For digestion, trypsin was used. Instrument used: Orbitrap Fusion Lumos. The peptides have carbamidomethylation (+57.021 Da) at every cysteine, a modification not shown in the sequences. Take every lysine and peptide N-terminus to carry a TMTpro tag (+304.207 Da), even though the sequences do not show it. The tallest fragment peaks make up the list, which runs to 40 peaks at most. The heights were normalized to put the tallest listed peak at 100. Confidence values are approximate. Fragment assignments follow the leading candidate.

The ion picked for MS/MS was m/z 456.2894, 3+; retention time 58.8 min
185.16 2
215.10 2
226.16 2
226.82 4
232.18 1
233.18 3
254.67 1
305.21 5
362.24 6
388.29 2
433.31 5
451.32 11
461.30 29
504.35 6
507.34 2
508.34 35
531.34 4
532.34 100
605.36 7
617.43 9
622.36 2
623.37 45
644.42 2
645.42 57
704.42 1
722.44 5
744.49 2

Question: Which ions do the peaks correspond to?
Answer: 451.32 -> y1+ +K; 226.16 -> y1++; 508.34 -> y2+ +G; 254.67 -> y2++; 623.37 -> y3+ +D; 722.44 -> y4+ +V; 362.24 -> b1+ +G; 461.30 -> b2+ +V; 532.34 -> b3+ +A; 645.42 -> b4+ +L; 744.49 -> b5+ +V; 605.36 -> y3-H2O+; 704.42 -> y4-H2O+; 433.31 -> a2+; 504.35 -> a3+; 617.43 -> a4+; 215.10 -> int. VD; 305.21 -> cleaved tag

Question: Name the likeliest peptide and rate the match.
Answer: GVALVDGK
P(correct): 99%

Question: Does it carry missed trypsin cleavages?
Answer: It has none.

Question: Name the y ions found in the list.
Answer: y1, y2, y3 and y4.

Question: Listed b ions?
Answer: b1, b2, b3, b4 and b5.